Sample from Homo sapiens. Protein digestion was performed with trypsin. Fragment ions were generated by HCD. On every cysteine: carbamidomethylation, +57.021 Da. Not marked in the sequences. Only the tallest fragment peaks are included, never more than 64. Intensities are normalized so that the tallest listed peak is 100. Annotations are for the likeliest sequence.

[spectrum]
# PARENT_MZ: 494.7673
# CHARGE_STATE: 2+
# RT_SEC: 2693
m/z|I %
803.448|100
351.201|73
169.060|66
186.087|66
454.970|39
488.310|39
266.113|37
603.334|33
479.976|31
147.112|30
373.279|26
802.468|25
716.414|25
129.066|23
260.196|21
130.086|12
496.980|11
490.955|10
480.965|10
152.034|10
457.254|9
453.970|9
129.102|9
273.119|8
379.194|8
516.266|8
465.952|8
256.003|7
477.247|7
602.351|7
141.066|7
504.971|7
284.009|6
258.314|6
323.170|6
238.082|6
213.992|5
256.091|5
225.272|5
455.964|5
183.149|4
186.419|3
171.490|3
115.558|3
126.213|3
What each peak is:
147.112,y1
260.196,y2
373.279,y3
488.310,y4
603.334,y5
716.414,y6
803.448,y7
186.087,b2
273.119,b3
129.102,y1-H2O
130.086,y1-NH3
457.254,y8-H2O++
169.060,b2-NH3
256.091,b3-NH3
Peptide call: GQSLDN(+0.98)LIK
Assignment confidence: very strong
Modifications: deamidation on N6 | Theoretical neutral mass: 987.5237 Da | Bonds covered: 7 of 8 | Protein match: Sciellin (SCEL, O95171)